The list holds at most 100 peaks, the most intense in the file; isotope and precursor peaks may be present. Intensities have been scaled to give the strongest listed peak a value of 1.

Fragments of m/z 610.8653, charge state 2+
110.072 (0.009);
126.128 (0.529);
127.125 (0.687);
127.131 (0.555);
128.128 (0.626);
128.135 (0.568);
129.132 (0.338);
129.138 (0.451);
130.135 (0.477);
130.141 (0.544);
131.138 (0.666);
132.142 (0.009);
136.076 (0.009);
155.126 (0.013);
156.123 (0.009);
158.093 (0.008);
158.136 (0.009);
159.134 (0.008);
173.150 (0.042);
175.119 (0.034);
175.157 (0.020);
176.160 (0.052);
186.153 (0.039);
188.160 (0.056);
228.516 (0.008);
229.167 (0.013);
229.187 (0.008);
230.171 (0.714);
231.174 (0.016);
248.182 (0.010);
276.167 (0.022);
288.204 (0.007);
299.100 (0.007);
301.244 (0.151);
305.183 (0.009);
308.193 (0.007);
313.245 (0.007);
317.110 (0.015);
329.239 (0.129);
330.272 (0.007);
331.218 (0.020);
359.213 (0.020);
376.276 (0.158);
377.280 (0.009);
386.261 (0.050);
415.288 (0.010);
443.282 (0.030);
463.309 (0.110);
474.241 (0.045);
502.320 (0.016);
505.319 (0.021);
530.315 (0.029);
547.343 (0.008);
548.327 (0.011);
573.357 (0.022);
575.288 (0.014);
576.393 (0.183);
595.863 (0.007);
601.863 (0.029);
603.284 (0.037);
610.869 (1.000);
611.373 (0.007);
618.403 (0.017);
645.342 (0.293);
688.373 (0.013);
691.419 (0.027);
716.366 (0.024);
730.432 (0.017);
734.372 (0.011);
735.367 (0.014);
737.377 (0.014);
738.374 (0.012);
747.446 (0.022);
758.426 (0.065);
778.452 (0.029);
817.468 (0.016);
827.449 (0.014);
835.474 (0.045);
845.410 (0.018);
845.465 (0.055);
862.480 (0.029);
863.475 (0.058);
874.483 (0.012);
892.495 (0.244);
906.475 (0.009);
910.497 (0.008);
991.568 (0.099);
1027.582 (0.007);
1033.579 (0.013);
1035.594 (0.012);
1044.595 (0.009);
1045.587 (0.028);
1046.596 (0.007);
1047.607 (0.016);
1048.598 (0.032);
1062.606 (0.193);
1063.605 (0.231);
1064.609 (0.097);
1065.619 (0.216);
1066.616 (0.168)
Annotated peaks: y1 at 376.276, y2 at 463.309, y3 at 576.393, y4 at 691.419, y5 at 778.452, y6 at 835.474, y7 at 892.495, b1 at 329.239, b2 at 386.261, b3 at 443.282, b4 at 530.315, b5 at 645.342, b6 at 758.426, b7 at 845.465, y6-H2O at 817.468, y7-H2O at 874.483, b7-H2O at 827.449, a1 at 301.244, a3 at 415.288, a4 at 502.320, a6 at 730.432, precursor-H2O 2+ at 601.863, precursor 2+ at 610.869, int. GGSD at 317.110, cleaved tag at 230.171, reporter at 126.128, reporter at 127.125, reporter at 127.131, reporter at 128.128, reporter at 128.135, reporter at 129.132, reporter at 129.138, reporter at 130.135, reporter at 130.141, reporter at 131.138, reporter isotope at 132.142, cleaved tag isotope at 231.174, y1 isotope at 377.280, precursor 2+ isotope at 611.373
Leading candidate: [TMT6plex]-VGGSDLSK[TMT6plex]
Certainty: secure, 99%
Modifications: a TMT 6/10/11-plex tag on the N-terminus and a TMT 6/10/11-plex tag on K8
Monoisotopic mass: 1219.7178 Da
Error: -1.4 ppm
Bonds covered: 7 of 7
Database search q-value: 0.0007
Protein: Phosphomannomutase (SEC53, P07283)
Residues: 51-58
Organism: Saccharomyces cerevisiae
Neutral mass: 1219.716 Da
Termini: one end was not made by the enzyme

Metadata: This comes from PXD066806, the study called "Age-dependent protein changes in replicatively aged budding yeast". Organism: Saccharomyces cerevisiae. The study asks which nuclear proteins change in abundance in the earliest stages of replicative aging in budding yeast. Nuclei from young daughter cells (about 0-2 generations) and moderately aged mother cells (about 6-7 generations) from mini-chemostat aging devices were compared by TMT proteomics, with 5 biological replicates per group multiplexed together. Recorded for this sample: strain: BY4743 (diploid); material: isolated nuclei. Protein cleavage by trypsin. Recorded on Q Exactive.